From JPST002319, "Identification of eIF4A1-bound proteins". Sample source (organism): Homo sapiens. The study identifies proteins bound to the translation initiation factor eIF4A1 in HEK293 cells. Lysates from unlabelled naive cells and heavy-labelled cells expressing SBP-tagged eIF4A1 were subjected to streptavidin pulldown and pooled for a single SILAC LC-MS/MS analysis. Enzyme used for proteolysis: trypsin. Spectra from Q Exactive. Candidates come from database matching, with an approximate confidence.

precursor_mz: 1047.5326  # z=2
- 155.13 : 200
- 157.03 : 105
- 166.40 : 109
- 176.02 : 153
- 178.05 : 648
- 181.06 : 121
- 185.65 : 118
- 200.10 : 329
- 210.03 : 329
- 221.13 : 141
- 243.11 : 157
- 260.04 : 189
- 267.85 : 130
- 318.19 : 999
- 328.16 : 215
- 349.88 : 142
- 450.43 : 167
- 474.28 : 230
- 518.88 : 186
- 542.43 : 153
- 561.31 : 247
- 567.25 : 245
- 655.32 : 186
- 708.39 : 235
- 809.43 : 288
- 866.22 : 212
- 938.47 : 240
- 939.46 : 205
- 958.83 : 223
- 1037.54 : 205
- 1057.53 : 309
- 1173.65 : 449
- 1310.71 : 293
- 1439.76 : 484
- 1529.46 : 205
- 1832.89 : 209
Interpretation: AQQNNVEHK(+8.01)VETFSGVYK(+8.01)
Reliability: very strong
Mods: a heavy SILAC label on K9 and a heavy SILAC label on K18 | Formula: C79[13C]12H140N22[15N]4O30 | Calculated monoisotopic mass: 2093.0513 Da | Error: -0.3 ppm | Bond coverage: 13 of 17 | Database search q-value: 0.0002 | Taxon: Homo sapiens | Precursor neutral mass: 2093.051 Da | Stretches of unproven order: A1-Q2, N4-V6, G15-V16
Peak identities: 155.13 = y1+; 318.19 = y2+; 474.28 = y4+; 561.31 = y5+; 708.39 = y6+; 809.43 = y7+; 938.47 = y8+; 1037.54 = y9+; 1173.65 = y10+; 1310.71 = y11+; 1439.76 = y12+; 200.10 = b2+; 328.16 = b3+; 655.32 = b6+; 1057.53 = b9+; 243.11 = int. QN